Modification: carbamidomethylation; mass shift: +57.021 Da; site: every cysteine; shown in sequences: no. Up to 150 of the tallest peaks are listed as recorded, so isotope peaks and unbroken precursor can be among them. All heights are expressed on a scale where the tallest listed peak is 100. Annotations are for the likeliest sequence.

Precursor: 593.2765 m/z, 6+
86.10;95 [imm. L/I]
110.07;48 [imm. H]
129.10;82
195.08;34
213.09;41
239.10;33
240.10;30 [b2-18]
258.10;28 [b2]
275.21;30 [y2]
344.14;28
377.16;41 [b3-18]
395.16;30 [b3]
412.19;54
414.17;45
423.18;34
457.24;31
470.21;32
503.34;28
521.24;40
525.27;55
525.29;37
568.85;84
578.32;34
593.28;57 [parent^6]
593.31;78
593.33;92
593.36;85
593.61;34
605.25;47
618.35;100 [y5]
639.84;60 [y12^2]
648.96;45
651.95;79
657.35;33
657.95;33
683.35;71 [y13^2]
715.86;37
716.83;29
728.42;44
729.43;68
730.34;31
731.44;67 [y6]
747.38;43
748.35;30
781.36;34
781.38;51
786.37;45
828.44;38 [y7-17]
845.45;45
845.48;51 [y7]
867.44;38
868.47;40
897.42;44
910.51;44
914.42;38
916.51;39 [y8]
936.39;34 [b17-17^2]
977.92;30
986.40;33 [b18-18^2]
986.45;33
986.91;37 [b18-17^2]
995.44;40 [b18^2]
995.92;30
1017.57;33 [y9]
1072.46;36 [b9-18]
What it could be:
* EQHQHSDLDSNQTHSSGTVTSSSSTANIDDLKK | good, 90%
PTMs: none; Molecular formula: C142H228N46O61; Cleavages seen: 11 of 32; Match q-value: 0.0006; Organism: Homo sapiens; Neutral mass: 3553.615 Da; Order taken from the database: E1-Q2, Q4-T18, V19-T20, D29-L31

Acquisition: Sample from Homo sapiens. The sample: material: induced pluripotent stem cells; strain: 32R1-P32. The digesting enzyme was trypsin. Source instrument: TripleTOF 5600.